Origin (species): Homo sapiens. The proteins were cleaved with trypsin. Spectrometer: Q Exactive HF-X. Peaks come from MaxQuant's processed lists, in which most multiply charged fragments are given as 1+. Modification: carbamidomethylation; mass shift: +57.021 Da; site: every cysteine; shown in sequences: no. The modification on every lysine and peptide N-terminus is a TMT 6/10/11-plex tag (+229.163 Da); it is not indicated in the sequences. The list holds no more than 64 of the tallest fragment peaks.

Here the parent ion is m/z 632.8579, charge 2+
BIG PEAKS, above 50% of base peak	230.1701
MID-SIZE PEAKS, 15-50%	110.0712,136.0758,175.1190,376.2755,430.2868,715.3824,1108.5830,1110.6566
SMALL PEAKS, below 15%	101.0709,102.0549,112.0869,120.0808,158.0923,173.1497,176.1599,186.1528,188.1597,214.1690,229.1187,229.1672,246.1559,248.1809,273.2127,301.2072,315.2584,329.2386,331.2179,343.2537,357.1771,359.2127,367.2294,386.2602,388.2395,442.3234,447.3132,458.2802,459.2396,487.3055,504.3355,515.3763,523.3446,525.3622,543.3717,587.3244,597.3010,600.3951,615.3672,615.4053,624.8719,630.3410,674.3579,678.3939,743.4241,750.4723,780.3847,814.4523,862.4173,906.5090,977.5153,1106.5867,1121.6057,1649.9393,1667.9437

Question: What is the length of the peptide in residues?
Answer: Length: 8 residues.

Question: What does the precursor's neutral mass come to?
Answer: The calculation (m/z − 1.00728) × 2 returns 1263.701 Da.

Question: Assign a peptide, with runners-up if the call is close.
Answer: EVEQVYLR (prob. 99%)

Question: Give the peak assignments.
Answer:
- 175.1190: y1
- 678.3939: y5
- 906.5090: y7
- 359.2127: b1
- 458.2802: b2
- 587.3244: b3
- 715.3824: b4
- 814.4523: b5
- 977.5153: b6
- 158.0923: y1-NH3
- 331.2179: a1
- 430.2868: a2
- 357.1771: internal VEQ
- 101.0709: imm(Q)
- 102.0549: imm(E)
- 112.0869: imm(R-NH3)
- 136.0758: imm(Y)
- 230.1701: whole tag